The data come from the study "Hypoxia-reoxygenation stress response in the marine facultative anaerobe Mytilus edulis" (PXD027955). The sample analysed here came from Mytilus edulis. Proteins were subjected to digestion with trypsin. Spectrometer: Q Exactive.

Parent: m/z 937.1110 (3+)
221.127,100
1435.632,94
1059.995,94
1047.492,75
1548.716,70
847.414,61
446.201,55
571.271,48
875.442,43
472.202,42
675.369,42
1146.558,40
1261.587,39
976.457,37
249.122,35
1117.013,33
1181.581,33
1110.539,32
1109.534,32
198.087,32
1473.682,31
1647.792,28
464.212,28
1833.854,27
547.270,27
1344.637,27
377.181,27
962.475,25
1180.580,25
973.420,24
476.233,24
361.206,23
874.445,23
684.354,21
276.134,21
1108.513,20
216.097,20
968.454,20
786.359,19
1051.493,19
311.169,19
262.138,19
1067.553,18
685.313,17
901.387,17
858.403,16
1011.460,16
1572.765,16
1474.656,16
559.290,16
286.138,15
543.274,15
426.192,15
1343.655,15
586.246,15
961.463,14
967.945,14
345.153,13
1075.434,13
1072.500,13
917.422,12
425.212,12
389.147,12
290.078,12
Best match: TFQSINPSTGEVIC[Propionamide]DVAEGDKADVDK
Conf.: likely, 75%
Assignments:
internal-QS-H2O: 198.087
internal-QS: 216.097
a2+: 221.127
b2+: 249.122
y2+: 262.138
internal-FQ: 276.134
internal-PST: 286.138
internal-C[Propionamide]D: 290.078
y3+: 361.206
b3+: 377.181
internal-C[Propionamide]DV: 389.147
b4-H2O+: 446.201
b4+: 464.212
internal-PSTGE: 472.202
y4+: 476.233
y5+: 547.270
b5-H2O+: 559.290
internal-PSTGEV: 571.271
y6+: 675.369
y8+: 847.414
b8-NH3+: 858.403
y17++: 917.422
y18++: 967.945
y18++ isotope: 968.454
b9+: 976.457
y19++: 1011.460
y10+: 1047.492
y20-NH3++: 1051.493
y20++: 1059.995
y21-NH3++: 1108.513
y21++: 1117.013
y11+: 1146.558
b12+: 1261.587
y13+: 1435.632
b14+: 1548.716
y15+: 1647.792
b17+: 1833.854